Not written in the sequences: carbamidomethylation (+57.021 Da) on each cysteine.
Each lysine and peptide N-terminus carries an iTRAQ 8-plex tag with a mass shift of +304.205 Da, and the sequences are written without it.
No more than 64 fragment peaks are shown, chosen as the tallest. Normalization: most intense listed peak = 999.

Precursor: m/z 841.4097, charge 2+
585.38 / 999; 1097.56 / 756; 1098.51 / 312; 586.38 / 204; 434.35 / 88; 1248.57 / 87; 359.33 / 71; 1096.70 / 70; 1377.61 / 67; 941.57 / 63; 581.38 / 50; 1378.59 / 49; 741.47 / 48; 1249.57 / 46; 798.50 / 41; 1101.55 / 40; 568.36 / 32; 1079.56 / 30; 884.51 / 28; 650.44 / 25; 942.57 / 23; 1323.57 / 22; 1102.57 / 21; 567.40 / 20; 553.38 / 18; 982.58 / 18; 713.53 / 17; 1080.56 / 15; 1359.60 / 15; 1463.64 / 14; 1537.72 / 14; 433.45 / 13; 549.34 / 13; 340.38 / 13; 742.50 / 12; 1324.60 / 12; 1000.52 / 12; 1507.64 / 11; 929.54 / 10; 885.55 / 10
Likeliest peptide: EFCGPSDPEIAR - 99%
Elemental formula: C65[13C]7H112N19[15N]O24S
Theoretical neutral mass: 1680.8084 Da
Error: -2.1 ppm
Explained intensity: 90%
Backbone bonds with an ion: 7 of 11
Source protein: Nucleoside diphosphate kinase homolog 7 (Nme7, Q9QXL7)
Position in protein: 342-353
Precursor neutral mass: 1680.805 Da
Residues whose order the peaks leave open: P5-S6, P8-E9, I10-R12
Peak assignments: 585.38 y5, 1097.56 b7, 1098.51 b7 isotope, 586.38 y5 isotope, 434.35 b1, 1248.57 y11, 359.33 y3, 941.57 y9, 581.38 b2, 741.47 b3, 1249.57 y11 isotope, 798.50 b4, 1101.55 y10, 568.36 y5-NH3, 1079.56 b7-H2O, 884.51 y8, 942.57 y9 isotope, 1323.57 b9, 1102.57 y10 isotope, 567.40 y5-H2O, 553.38 a2, 982.58 b6, 742.50 b3 isotope, 1324.60 b9 isotope, 885.55 y8 isotope

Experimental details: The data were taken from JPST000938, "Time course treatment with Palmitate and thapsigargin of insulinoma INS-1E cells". The sample was sourced from Rattus rattus. Proteins were digested with trypsin. Which instrument and fragmentation? LTQ Orbitrap Velos and CID. MS2 resolution: low (0.5 m/z tolerance).